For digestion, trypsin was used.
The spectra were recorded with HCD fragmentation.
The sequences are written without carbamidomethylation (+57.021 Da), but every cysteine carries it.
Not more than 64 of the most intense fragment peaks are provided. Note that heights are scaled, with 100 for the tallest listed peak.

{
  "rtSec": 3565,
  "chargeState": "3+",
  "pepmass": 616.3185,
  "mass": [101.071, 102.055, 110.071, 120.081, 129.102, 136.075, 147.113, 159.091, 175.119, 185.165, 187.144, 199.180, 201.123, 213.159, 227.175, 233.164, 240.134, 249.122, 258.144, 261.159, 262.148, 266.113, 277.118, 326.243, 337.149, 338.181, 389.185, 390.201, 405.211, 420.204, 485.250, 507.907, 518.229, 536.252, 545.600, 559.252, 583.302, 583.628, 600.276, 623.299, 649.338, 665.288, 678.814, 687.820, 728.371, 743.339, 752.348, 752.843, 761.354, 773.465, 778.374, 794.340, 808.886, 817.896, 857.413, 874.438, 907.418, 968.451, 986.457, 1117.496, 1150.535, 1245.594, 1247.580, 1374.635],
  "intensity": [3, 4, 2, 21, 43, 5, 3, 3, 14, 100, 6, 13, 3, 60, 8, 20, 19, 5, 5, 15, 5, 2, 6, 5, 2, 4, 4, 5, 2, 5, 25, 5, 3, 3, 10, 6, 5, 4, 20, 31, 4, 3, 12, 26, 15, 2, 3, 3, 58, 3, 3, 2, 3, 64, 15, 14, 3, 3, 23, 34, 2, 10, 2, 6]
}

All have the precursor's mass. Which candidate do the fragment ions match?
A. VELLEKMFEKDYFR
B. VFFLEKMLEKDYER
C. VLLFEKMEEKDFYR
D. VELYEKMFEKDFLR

C, which is VLLFEKMEEKDFYR.

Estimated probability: 99%
Fragment annotation:
185.165  a2
817.896  y12++
213.159  b2
761.354  y11++
1117.496  y8
623.299  y9++
687.820  y10++
485.250  y3
986.457  y7
120.081  immonium F
600.276  y4
233.164  internal LF-CO
240.134  internal EK-H2O
728.371  y5
857.413  y6
261.159  internal LF
874.438  y13++
175.119  y1
199.180  internal LL-CO
678.814  y10-H2O++
545.600  y12+++
1245.594  y9
227.175  internal LL
1374.635  y10
559.252  y8++
277.118  internal FE
249.122  internal FE-CO
507.907  y11+++
390.201  internal LFE
136.075  immonium Y
258.144  internal EK
420.204  y6-H2O++
326.243  b3
102.055  immonium E
338.181  y2
389.185  internal EKM
808.886  y12-H2O++
518.229  internal EKME
536.252  internal FEKM
968.451  y7-H2O
752.843  y11-NH3++
752.348  y11-H2O++
405.211  internal FEK